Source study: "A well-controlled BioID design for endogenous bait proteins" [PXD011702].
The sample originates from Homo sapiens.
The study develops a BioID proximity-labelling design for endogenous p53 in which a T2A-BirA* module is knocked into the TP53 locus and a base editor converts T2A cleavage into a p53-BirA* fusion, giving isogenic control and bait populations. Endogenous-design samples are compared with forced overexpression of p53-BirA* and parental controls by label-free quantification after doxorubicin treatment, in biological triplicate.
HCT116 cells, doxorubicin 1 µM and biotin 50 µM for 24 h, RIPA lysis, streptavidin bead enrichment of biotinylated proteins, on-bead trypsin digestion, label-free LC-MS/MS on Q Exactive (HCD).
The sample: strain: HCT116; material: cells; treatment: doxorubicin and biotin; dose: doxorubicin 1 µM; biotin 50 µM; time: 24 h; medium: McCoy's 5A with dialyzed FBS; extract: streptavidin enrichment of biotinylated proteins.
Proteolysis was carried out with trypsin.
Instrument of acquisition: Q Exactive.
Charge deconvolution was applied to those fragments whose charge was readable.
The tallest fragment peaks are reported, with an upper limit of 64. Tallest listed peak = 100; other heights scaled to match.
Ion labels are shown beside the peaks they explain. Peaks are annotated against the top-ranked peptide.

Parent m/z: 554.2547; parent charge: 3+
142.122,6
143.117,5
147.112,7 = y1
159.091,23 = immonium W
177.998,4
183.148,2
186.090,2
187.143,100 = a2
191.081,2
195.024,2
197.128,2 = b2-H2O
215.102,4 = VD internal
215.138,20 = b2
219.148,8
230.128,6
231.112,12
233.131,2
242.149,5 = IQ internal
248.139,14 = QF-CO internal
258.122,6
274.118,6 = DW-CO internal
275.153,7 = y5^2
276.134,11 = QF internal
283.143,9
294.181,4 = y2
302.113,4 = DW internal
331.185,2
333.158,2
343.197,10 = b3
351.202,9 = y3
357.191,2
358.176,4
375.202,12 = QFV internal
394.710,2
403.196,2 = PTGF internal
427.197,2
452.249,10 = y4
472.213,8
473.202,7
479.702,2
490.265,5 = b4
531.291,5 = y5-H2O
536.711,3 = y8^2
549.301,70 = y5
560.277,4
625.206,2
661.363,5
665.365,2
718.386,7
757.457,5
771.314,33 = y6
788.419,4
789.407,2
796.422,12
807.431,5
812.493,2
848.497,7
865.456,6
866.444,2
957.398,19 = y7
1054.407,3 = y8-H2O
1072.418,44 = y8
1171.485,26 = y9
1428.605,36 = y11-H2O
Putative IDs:
1. TIQFVDWC(+119.00)PTGFK - 0.90
Mods: cysteinylation on C8
Formula: C76H109N17O21S2
Calculated monoisotopic mass: 1659.7425 Da
Explained intensity: 76%
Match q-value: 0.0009
Residues the ladder does not order: T1-I2